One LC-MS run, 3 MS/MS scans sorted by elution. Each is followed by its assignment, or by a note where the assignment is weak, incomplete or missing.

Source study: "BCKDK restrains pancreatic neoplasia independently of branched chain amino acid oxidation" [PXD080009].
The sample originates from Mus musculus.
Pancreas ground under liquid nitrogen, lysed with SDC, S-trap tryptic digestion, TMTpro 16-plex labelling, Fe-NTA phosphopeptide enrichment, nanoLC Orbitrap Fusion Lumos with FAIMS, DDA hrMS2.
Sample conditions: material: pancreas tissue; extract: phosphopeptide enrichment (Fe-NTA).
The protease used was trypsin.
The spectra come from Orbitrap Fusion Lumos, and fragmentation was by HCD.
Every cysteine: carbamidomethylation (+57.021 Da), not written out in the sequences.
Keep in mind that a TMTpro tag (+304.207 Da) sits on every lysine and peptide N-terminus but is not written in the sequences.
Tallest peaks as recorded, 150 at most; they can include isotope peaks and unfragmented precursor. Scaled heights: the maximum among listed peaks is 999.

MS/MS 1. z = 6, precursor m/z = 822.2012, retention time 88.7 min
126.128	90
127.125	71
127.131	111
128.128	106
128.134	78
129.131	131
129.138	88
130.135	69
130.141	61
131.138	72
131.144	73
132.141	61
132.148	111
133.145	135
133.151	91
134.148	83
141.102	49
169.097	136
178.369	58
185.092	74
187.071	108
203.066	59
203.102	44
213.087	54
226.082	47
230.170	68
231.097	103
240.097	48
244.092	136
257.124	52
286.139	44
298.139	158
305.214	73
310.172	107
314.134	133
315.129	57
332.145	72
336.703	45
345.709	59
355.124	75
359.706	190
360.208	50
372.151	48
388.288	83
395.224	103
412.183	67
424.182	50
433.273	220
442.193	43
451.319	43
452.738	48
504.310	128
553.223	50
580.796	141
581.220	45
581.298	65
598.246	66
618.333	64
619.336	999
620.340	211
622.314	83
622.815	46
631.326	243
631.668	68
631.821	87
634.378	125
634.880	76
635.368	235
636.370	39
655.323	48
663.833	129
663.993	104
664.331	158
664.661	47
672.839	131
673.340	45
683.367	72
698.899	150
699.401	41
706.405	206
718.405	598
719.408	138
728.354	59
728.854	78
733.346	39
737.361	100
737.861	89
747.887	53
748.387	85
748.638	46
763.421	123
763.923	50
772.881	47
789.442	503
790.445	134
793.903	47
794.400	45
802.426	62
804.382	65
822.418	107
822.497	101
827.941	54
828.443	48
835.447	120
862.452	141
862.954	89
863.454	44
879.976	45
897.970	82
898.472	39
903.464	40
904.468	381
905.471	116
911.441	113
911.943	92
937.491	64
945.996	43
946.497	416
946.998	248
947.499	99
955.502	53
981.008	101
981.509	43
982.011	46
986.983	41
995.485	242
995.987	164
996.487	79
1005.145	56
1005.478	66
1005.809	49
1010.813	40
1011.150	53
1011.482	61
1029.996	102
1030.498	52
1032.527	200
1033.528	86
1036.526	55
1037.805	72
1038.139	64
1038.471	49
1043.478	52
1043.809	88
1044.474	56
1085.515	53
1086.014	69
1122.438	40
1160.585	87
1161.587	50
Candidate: QADVADQQT[Phospho]TELPAENGETENQSPAS[Phospho]EEEKEAKS[Phospho]D
Posterior probability: 40%
Close rivals: QADVADQQTT[Phospho]ELPAENGETENQSPAS[Phospho]EEEKEAKS[Phospho]D - 30%; QADVADQQT[Phospho]TELPAENGETENQS[Phospho]PASEEEKEAKS[Phospho]D - 15%; QADVADQQTT[Phospho]ELPAENGETENQS[Phospho]PASEEEKEAKS[Phospho]D - 10%
These differ only in where the modification sits.
Assignments for the first candidate: 126.128 = reporter ion; 127.125 = reporter ion; 127.131 = reporter ion; 128.128 = reporter ion; 128.134 = reporter ion; 129.131 = reporter ion; 129.138 = reporter ion; 130.135 = reporter ion; 130.141 = reporter ion; 131.138 = reporter ion; 131.144 = reporter ion; 132.141 = reporter ion; 132.148 = reporter ion; 133.145 = reporter ion; 133.151 = reporter ion; 134.148 = reporter ion; 141.102 = internal PA-CO; 169.097 = internal PA; 185.092 = internal SP; 187.071 = internal AD; 203.066 = y2-H3PO4; 203.102 = internal TE-CO; 213.087 = internal TE-H2O; 231.097 = internal TE; 244.092 = internal DQ; 257.124 = internal QQ; 286.139 = internal ADV; 298.139 = internal PAE; 305.214 = whole tag; 315.129 = internal ADQ; 372.151 = internal DQQ; 412.183 = internal PAEN; 433.273 = b1; 504.310 = b2; 598.246 = internal PAENGE; 619.336 = b3; 620.340 = b3 M+1; 634.378 = y6-H3PO4++; 634.880 = y6-H3PO4++ M+1; 635.368 = y3-H3PO4; 636.370 = y3-H3PO4 M+1; 683.367 = y6++; 698.899 = y7-H3PO4++; 699.401 = y7-H3PO4++ M+1; 706.405 = y4-H3PO4; 718.405 = b4; 719.408 = b4 M+1; 733.346 = y3; 747.887 = y7++; 748.387 = y7++ M+1; 763.421 = y8-H3PO4++; 763.923 = y8-H3PO4++ M+1; 789.442 = b5; 790.445 = b5 M+1; 804.382 = y4; 827.941 = y9-H3PO4++; 828.443 = y9-H3PO4++ M+1; 835.447 = y5-H3PO4; 904.468 = b6; 905.471 = b6 M+1; 911.441 = y10-H3PO4++; 911.943 = y10-H3PO4++ M+1; 995.485 = y12-H3PO4++; 995.987 = y12-H3PO4++ M+1; 996.487 = y12-H3PO4++ M+2; 1032.527 = b7; 1033.528 = b7 M+1; 1160.585 = b8; 1161.587 = b8 M+1

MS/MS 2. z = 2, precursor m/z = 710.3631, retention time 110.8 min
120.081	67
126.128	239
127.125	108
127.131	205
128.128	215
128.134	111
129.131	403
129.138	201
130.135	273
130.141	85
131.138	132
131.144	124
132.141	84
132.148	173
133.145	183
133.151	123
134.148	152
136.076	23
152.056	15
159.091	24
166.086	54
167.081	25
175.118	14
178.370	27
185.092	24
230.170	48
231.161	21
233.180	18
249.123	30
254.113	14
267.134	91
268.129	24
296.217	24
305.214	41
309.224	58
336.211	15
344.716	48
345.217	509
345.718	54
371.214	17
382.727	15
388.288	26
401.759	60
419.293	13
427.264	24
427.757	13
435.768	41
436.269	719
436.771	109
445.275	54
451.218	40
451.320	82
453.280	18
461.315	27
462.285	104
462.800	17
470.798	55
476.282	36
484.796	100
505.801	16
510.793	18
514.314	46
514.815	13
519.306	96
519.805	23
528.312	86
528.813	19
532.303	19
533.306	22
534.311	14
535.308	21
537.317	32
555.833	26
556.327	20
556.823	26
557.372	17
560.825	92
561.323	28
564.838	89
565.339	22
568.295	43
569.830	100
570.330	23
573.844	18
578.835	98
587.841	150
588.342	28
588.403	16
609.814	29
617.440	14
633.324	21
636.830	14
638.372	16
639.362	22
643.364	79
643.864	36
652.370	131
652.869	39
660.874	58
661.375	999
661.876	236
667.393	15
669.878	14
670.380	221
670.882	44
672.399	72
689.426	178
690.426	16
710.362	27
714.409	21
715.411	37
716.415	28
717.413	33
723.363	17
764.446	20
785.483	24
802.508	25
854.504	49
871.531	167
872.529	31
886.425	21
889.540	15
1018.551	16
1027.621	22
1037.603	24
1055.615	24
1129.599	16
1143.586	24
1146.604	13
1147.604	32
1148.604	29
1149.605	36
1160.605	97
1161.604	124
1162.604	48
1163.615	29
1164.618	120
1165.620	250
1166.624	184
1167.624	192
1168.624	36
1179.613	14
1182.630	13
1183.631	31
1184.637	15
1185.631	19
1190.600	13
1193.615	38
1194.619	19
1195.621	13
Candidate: RIDIS[Phospho]PSTF
Posterior probability: 98%
Close rivals: none
Elemental formula: C54[13C]7H100N13[15N]2O21P; Calculated mass: 1418.7131 Da; Share of listed intensity explained: 56%
Assignments: 120.081 = imm(F); 126.128 = reporter ion; 127.125 = reporter ion; 127.131 = reporter ion; 128.128 = reporter ion; 128.134 = reporter ion; 129.131 = reporter ion; 129.138 = reporter ion; 130.135 = reporter ion; 130.141 = reporter ion; 131.138 = reporter ion; 131.144 = reporter ion; 132.141 = reporter ion; 132.148 = reporter ion; 133.145 = reporter ion; 133.151 = reporter ion; 134.148 = reporter ion; 166.086 = y1; 167.081 = internal PS-H2O; 185.092 = internal PS; 249.123 = y2-H2O; 267.134 = y2; 305.214 = whole tag; 401.759 = b4++; 436.269 = b5-H3PO4++; 436.771 = b5-H3PO4++ M+1; 451.218 = y4; 461.315 = b1; 484.796 = b6-H3PO4++; 528.312 = b7-H3PO4++; 528.813 = b7-H3PO4++ M+1; 557.372 = b2-NH3; 568.295 = b7-H2O++; 578.835 = b8-H3PO4++; 633.324 = y6-H3PO4; 661.375 = p-H3PO4++; 661.876 = p-H3PO4++ M+1; 672.399 = b3-NH3; 689.426 = b3; 690.426 = b3 M+1; 710.362 = p++; 785.483 = b4-NH3; 802.508 = b4; 871.531 = b5-H3PO4; 872.529 = b5-H3PO4 M+1; 1055.615 = b7-H3PO4

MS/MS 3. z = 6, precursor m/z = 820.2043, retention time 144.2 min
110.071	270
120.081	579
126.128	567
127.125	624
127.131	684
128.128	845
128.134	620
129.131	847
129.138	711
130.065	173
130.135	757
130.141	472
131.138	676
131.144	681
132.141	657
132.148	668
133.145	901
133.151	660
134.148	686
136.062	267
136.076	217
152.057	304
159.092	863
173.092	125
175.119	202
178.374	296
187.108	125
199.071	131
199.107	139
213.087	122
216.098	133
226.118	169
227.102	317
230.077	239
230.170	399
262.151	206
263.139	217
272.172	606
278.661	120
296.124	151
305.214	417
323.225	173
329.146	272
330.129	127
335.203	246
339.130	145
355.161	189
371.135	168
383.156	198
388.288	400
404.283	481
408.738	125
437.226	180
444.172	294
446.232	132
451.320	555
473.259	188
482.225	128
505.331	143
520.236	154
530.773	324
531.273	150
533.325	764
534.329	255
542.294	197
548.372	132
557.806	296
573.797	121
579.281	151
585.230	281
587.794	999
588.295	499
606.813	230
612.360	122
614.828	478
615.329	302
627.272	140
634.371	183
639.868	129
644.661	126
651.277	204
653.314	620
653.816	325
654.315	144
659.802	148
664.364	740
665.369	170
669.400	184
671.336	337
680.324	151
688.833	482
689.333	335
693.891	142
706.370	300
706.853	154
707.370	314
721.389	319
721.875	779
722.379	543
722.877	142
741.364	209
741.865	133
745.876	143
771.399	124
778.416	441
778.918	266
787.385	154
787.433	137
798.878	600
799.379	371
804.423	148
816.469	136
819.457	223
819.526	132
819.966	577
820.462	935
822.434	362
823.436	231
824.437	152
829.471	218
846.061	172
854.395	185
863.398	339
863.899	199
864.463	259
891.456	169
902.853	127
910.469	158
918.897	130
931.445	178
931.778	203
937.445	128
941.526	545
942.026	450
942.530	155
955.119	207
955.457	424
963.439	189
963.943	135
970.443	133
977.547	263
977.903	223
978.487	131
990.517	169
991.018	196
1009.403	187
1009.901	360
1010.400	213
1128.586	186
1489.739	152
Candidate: SLEETLHNVDLSS[Phospho]DDELPRDEEALEDS[Phospho]AEEKMEESR with an M+1 precursor
Posterior probability: 60%
Close rivals: SLEETLHNVDLS[Phospho]SDDELPRDEEALEDS[Phospho]AEEKMEESR with an M+1 precursor - 40%
These differ only in where the modification sits.
Assignments for the first candidate: 110.071 = imm(H); 126.128 = reporter ion; 127.125 = reporter ion; 127.131 = reporter ion; 128.128 = reporter ion; 128.134 = reporter ion; 129.131 = reporter ion; 129.138 = reporter ion; 130.135 = reporter ion; 130.141 = reporter ion; 131.138 = reporter ion; 131.144 = reporter ion; 132.141 = reporter ion; 132.148 = reporter ion; 133.145 = reporter ion; 133.151 = reporter ion; 134.148 = reporter ion; 175.119 = y1; 262.151 = y2; 305.214 = whole tag; 329.146 = internal NVD; 330.129 = internal EEA; 505.331 = b2; 520.236 = y4; 542.294 = y6++; 557.806 = b7++; 606.813 = y7++; 614.828 = b8++; 615.329 = b8++ M+1; 627.272 = internal PRDEE; 634.371 = b3; 651.277 = y5; 664.364 = b9++; 671.336 = y8++; 706.853 = y9++; 721.875 = b10++; 722.379 = b10++ M+1; 722.877 = b10++ M+2; 741.364 = y10-H3PO4++; 741.865 = y10-H3PO4++ M+1; 778.416 = b11++; 778.918 = b11++ M+1; 798.878 = y11-H3PO4++; 799.379 = y11-H3PO4++ M+1; 822.434 = internal EEKM; 823.436 = internal EEKM M+1; 824.437 = internal EEKM M+2; 863.398 = y12-H3PO4++; 863.899 = y12-H3PO4++ M+1; 864.463 = b5; 955.457 = y14-H3PO4++; 977.547 = b6